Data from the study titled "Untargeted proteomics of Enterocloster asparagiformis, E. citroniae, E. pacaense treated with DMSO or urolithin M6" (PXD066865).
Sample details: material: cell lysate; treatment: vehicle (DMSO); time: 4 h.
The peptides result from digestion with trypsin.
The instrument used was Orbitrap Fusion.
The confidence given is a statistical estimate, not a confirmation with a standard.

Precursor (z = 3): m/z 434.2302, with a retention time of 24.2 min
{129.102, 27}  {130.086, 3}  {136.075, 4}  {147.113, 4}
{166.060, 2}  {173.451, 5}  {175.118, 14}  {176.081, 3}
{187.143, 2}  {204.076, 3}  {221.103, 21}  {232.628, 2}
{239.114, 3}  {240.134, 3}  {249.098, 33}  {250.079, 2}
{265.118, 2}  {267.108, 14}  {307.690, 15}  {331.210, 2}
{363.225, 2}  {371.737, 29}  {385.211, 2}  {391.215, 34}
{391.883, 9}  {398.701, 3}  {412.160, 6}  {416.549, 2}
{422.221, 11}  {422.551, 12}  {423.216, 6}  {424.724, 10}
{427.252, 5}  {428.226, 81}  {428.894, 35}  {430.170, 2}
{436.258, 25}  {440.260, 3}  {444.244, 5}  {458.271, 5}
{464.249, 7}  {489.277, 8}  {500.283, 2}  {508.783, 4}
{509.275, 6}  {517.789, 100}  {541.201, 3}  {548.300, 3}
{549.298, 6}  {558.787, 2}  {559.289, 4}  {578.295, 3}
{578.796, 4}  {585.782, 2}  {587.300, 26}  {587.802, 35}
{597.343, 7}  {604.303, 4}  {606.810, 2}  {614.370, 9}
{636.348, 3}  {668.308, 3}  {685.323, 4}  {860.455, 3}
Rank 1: EHYEKPSVRR (confidence 99%)
Modifications: none
Molecular formula: C56H89N19O17
Calculated mass: 1299.6684 Da
Share of listed intensity explained: 57%
Peaks accounted for: 175.118 is y1; 614.370 is y5; 307.690 is y5++; 371.737 is y6++; 436.258 is y7++; 517.789 is y8++; 391.215 is y9+++; 267.108 is b2; 430.170 is b3; 597.343 is y5-NH3; 363.225 is y6-NH3++; 427.252 is y7-H2O++; 508.783 is y8-H2O++; 509.275 is y8-NH3++; 249.098 is b2-H2O; 412.160 is b3-H2O; 541.201 is b4-H2O; 239.114 is a2; 428.226 is p-H2O+++; 440.260 is int PSVR; 136.075 is Y immonium